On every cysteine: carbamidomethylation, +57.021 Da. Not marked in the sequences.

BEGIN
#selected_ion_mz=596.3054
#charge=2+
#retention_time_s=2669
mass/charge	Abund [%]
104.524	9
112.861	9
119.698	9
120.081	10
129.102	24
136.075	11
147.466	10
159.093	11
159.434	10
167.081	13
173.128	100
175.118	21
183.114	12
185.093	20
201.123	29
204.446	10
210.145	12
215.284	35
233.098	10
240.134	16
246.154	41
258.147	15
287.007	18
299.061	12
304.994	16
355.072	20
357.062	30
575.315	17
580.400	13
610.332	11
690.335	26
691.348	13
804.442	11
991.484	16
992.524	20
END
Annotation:
175.118: y1
246.154: y2
575.315: y5
690.335: y6
991.484: y9
201.123: b2
258.147: b3
183.114: b2-H2O
240.134: b3-H2O
173.128: a2
Putative IDs: {"LSGMLDTLDAR": "almost certain, 99%"}
Modifications: none; Molecular formula: C49H86N14O18S; Monoisotopic mass: 1190.5965 Da; Precursor error: -0.2 ppm; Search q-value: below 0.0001; From protein: Putative ATP-binding protein Rv3427c in insertion sequence (Rv3427c, Q50701); Residues: 17-27; Order taken from the database: L1-S2, M4-L5, T7-D9

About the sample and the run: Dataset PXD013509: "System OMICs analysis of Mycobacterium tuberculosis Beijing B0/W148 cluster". The analysed material came from Mycobacterium tuberculosis. Conditions of this sample: material: cells; medium: Middlebrook 7H9 with OADC; extract: whole-cell lysate, in-gel trypsin digest. The peptides come from proteins digested with trypsin. The instrument was Q Exactive.